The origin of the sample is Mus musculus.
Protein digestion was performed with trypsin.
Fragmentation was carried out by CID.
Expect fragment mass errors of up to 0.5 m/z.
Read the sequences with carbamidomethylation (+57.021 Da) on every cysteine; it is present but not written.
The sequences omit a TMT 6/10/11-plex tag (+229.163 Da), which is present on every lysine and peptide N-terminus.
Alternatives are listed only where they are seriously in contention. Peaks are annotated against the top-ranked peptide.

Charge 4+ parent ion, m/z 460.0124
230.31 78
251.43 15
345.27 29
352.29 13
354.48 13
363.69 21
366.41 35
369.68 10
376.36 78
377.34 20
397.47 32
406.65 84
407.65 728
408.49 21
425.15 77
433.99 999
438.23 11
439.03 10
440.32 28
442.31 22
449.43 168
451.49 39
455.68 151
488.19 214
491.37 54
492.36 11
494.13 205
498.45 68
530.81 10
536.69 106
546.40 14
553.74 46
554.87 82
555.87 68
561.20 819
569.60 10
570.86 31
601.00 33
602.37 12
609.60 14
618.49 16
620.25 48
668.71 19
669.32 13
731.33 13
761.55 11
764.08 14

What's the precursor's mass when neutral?
1836.020 Da; that is (m/z − 1.00728) times 4.

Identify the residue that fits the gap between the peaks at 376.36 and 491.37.
Between the peaks lies a gap of 115.01, matching aspartate (D), for which the residue mass is 115.03.

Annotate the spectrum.
488.19 -> b8^3+ | 455.68 -> precursor-H2O^4+ | 536.69 -> b5-NH3^2+ | 406.65 -> b6^3+ or y6-H2O^3+ | 376.36 -> y1 | 491.37 -> y2 | 620.25 -> y3 | 345.27 -> b1 | 377.34 -> y1 isotope | 492.36 -> y2 isotope

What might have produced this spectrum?
  DRTEKEEDK: high

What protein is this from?
Protein piccolo (Pclo, Q9QYX7), residues 1273 to 1281.